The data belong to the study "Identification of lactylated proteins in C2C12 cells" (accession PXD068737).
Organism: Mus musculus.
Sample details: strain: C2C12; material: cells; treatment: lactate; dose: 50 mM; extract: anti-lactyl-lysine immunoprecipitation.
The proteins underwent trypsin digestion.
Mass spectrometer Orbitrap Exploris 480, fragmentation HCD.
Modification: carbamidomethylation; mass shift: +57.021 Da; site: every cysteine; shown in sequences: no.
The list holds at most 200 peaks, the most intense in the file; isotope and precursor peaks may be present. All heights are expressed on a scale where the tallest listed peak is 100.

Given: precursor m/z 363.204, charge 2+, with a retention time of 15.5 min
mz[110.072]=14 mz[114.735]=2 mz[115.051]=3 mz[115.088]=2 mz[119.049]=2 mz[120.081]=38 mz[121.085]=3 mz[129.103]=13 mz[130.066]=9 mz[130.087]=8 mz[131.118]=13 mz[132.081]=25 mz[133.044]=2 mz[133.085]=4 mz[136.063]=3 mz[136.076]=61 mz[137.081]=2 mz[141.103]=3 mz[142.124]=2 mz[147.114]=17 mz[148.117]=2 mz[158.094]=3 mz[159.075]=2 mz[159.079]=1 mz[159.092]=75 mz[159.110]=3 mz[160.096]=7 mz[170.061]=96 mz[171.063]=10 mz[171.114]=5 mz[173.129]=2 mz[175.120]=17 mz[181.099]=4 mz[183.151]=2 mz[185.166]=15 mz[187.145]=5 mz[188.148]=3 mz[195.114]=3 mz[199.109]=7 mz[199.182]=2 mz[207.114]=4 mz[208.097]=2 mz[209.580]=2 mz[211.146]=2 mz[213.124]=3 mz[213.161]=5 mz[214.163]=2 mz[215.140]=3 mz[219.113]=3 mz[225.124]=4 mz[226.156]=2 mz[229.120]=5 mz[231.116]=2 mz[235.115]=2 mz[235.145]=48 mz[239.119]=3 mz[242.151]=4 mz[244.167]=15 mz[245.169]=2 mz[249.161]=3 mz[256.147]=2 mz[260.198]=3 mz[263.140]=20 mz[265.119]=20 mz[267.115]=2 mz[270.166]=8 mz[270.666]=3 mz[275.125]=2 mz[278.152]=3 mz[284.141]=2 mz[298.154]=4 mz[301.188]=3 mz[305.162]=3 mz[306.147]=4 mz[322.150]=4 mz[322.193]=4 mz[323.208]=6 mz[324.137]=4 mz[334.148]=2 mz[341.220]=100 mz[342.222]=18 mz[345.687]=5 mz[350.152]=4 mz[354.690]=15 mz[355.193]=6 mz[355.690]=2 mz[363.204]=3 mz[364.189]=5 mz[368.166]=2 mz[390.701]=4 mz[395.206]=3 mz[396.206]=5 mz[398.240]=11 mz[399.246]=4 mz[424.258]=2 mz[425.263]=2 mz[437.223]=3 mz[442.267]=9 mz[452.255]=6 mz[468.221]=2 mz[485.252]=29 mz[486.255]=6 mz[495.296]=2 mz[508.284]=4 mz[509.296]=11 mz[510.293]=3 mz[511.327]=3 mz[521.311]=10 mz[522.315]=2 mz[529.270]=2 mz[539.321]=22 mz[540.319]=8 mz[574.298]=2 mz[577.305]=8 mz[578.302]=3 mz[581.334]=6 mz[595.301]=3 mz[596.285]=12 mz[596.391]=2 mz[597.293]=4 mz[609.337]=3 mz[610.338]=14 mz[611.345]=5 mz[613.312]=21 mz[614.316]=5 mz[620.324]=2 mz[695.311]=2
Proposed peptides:
1) MVPGPPK: probable
2) NAPTPPK at M+1: unlikely
Molecular formula: C33H56N8O8S; Intensity explained: 20%; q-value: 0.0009; Species: Mus musculus; Order taken from the database: M1-V2
Peak identities (first sequence):
* 129.103 = y1-H2O
* 130.087 = y1-NH3
* 147.114 = y1
* 148.117 = y1 isotope
* 226.156 = y2-H2O
* 231.116 = b2
* 244.167 = y2
* 245.169 = y2 isotope
* 323.208 = y3-H2O
* 341.220 = y3
* 342.222 = y3 isotope
* 354.690 = precursor-NH3 2+
* 355.193 = precursor-NH3 2+ isotope
* 363.204 = precursor 2+
* 398.240 = y4
* 399.246 = y4 isotope
* 495.296 = y5